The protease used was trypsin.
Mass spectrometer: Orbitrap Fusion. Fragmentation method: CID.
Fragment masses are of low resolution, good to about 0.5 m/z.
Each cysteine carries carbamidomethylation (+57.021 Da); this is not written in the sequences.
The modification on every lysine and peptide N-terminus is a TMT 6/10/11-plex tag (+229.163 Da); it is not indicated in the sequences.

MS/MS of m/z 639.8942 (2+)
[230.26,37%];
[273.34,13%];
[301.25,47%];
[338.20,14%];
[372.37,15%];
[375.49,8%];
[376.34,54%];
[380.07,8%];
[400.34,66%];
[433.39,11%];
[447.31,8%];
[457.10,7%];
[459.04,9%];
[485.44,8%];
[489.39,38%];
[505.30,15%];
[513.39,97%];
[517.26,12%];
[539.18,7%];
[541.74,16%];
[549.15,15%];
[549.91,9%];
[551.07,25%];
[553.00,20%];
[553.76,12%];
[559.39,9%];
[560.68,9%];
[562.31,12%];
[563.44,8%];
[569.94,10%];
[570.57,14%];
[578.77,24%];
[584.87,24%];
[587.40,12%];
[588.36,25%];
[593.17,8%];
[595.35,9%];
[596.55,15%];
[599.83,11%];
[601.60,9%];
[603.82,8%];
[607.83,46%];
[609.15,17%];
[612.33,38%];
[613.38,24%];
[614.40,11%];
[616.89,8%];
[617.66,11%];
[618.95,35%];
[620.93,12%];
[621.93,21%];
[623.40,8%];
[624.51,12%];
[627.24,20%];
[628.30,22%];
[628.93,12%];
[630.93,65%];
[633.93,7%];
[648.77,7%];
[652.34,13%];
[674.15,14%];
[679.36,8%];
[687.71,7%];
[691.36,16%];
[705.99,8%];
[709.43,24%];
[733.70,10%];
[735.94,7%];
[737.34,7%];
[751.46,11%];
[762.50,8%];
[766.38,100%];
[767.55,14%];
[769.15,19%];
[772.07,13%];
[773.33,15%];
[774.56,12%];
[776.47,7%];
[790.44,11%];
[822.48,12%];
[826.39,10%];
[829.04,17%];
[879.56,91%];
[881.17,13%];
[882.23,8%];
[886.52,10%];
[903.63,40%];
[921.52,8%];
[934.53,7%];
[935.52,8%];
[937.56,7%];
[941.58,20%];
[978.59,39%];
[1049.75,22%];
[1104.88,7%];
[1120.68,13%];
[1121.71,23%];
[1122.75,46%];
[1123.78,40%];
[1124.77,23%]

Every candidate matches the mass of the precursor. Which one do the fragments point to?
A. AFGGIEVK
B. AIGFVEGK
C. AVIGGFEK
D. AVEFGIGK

C, namely AVIGGFEK.

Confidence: 99%
What each peak is: y5 at 766.38, b3 at 513.39, y6 at 879.56, b2 at 400.34, precursor-18(2+) at 630.93, y1 at 376.34, b1 at 301.25, b7 at 903.63, y7 at 978.59, y4 at 709.43, y2 at 505.30, a2 at 372.37, y5+i at 767.55, a1 at 273.34, y3 at 652.34, a3 at 485.44